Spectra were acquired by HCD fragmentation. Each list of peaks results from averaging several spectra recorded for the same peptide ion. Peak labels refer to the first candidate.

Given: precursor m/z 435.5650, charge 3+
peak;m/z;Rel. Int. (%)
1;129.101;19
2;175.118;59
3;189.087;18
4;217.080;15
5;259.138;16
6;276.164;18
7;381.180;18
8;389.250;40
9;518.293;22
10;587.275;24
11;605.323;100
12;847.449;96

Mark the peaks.
ion	m/z
y1 +R	175.118
y2 +T	276.164
y3 +L	389.250
y4 +E	518.293
y5 +S	605.323
y7 +EI	847.449
b5	587.275
y2-17	259.138
int(SE-28)	189.087
int(SE)	217.080

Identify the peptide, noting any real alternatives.
NTKNEISELTR - very strong, 99%